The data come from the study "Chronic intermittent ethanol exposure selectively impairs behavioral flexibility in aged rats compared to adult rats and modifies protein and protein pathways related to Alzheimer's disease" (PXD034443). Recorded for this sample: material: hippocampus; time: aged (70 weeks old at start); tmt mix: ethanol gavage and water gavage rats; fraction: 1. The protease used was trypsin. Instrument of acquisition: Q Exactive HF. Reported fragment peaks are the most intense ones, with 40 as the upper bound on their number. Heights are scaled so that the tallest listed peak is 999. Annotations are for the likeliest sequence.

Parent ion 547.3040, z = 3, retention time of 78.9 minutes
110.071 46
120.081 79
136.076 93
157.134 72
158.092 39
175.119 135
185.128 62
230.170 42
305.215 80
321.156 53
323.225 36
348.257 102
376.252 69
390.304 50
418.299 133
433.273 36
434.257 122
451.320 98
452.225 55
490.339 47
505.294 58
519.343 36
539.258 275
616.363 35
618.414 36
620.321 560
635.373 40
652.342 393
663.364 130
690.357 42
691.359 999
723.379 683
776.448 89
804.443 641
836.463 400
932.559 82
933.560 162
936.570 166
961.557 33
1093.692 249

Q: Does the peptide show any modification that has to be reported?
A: Yes, it is modified: a TMTpro tag on the N-terminus.

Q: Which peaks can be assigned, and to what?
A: y1 = 175.12; y3 = 452.23; y4 = 539.26; y5 = 652.34; y6 = 723.38; y7 = 836.46; b1 = 376.25; b2 = 505.29; b3 = 620.32; b4 = 691.36; b5 = 804.44; y1-NH3 = 158.09; y2-NH3 = 321.16; a1 = 348.26; a4 = 663.36; a5 = 776.45; internal-AI-CO = 157.13; internal-AI = 185.13; immonium Y = 136.08; cleaved tag = 305.22

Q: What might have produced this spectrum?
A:
#1 [TMTpro]-AEDAIIALSNYR - 99%